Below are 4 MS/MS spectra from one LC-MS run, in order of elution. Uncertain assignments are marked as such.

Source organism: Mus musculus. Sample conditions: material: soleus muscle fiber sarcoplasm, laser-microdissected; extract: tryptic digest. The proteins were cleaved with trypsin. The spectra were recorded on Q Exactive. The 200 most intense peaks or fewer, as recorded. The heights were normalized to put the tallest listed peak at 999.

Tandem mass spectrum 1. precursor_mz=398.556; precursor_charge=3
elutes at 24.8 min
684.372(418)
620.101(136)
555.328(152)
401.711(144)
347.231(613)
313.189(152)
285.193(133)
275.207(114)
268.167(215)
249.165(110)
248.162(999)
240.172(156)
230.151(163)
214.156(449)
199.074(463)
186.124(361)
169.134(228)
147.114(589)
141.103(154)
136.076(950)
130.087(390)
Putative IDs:
* [Carbamidomethyl]-VKVGNEYVTK	toss-up
* VK[Carbamidomethyl]VGNEYVTK	long shot
The doubt is over which residue is modified.
Assignments, assuming the first: y1-NH3 (130.087); imm Y (136.076); y1 (147.114); y2-H2O (230.151); y2 (248.162); y2 isotope (249.165); b2-NH3 (268.167); b2 (285.193); y3 (347.231); b5 (555.328); b6 (684.372)

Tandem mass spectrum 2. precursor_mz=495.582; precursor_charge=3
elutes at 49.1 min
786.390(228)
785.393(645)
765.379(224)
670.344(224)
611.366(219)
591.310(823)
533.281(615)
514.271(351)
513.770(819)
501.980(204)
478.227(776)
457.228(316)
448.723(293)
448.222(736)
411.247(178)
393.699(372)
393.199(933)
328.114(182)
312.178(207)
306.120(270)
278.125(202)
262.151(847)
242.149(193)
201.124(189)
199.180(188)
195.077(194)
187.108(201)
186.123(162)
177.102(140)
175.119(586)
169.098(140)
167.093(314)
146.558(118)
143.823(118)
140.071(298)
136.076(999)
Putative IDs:
* ETDLLQH[Carbamidomethyl]LSESR	likely
Assignments: y1 (175.119); internal LS (201.124); internal LQ (242.149); y2 (262.151); b3-H2O (328.114); y6^2 (393.199); y6^2 isotope (393.699); y7-H2O^2 (448.222); y7-H2O^2 isotope (448.723); y7^2 (457.228); y4 (478.227); y8^2 (513.770); y8^2 isotope (514.271); y5 (591.310); y6 (785.393); y6 isotope (786.390)

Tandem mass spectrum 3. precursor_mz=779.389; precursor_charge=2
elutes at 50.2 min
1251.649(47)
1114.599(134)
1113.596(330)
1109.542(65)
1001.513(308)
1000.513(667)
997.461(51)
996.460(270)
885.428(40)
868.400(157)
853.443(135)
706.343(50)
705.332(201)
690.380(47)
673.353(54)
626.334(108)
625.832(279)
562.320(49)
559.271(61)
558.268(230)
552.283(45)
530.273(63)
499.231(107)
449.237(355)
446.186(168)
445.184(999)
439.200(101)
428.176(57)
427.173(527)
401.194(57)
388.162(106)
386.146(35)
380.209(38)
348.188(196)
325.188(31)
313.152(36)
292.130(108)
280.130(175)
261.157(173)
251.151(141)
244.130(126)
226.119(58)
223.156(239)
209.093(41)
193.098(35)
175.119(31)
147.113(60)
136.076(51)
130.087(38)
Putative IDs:
* [Carbamidomethyl]-SYHIFYQITSNK	likely
Assignments: y1-NH3 (130.087); imm Y (136.076); y1 (147.113); internal HI-CO (223.156); y2-NH3 (244.130); internal HI (251.151); y2 (261.157); a2 (280.130); internal YQ (292.130); y3 (348.188); b3-H2O (427.173); b3-H2O isotope (428.176); internal FYQ (439.200); b3 (445.184); b3 isotope (446.186); y4 (449.237); a4 (530.273); internal IFYQ (552.283); b4 (558.268); b4 isotope (559.271); y5 (562.320); y10^2 (625.832); y10^2 isotope (626.334); y6-NH3 (673.353); y6 (690.380); b5 (705.332); y7 (853.443); b6 (868.400); b7 (996.460); b7 isotope (997.461); y8 (1000.513); y8 isotope (1001.513); b8 (1109.542); y9 (1113.596); y9 isotope (1114.599)

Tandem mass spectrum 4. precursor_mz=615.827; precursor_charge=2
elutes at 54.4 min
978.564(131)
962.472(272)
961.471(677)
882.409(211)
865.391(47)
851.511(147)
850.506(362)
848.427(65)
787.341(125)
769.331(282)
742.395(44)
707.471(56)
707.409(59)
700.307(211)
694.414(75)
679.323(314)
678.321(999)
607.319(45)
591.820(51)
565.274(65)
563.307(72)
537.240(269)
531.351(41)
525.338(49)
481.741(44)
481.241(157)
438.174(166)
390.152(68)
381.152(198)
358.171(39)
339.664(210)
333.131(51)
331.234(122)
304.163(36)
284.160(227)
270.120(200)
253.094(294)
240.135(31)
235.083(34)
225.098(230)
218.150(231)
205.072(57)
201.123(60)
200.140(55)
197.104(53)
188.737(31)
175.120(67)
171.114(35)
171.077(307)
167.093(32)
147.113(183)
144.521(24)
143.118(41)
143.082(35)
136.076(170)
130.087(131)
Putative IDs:
* [Formyl]-SHQGVYSLLAK	very likely
Mods: formylation on the N-terminus
Explained intensity: 46%
Residues whose order the peaks leave open: S1-H2
Assignments: y1-NH3 (130.087); imm Y (136.076); y1 (147.113); y2-H2O (200.140); y2-NH3 (201.123); y2 (218.150); a2 (225.098); b2-H2O (235.083); b2 (253.094); y3 (331.234); b3 (381.152); b4 (438.174); y5 (531.351); b5 (537.240); prec-NH3^2 (607.319); y6 (694.414); b6 (700.307); b7-H2O (769.331); b7 (787.341); y8 (850.506); y8 isotope (851.511); b8-H2O (882.409); y9 (978.564)